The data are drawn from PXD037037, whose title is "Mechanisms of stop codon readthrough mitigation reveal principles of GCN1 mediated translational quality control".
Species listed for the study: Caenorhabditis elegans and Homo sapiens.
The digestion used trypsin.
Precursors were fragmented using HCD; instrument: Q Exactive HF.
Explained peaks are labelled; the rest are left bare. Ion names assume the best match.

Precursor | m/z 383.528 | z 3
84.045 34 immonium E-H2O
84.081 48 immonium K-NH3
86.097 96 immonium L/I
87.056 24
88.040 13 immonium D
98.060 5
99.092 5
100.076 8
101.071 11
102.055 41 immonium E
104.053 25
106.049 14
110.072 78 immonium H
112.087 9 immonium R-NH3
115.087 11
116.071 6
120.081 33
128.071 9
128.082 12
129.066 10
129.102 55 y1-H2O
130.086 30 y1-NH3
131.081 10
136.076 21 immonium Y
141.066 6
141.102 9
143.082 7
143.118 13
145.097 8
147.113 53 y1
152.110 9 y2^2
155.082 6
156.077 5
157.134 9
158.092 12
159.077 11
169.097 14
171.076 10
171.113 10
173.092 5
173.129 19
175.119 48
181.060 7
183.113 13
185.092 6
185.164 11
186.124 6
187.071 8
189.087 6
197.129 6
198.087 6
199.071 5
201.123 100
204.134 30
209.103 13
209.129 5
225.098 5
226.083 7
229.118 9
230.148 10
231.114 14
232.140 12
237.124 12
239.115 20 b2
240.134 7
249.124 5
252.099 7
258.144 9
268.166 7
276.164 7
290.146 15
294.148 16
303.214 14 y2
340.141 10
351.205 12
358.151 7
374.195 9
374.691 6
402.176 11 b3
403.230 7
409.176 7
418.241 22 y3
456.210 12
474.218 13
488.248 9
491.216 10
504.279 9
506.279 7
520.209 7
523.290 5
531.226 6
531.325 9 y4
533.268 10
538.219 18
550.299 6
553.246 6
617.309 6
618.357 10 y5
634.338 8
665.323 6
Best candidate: HTYESLDRK [0.99]
Modifications: none; Monoisotopic mass: 1147.5622 Da; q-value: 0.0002; Protein match: Spectrin beta chain (unc-70, E0AHA7); Location: 2197-2205; Order taken from the database: H1-T2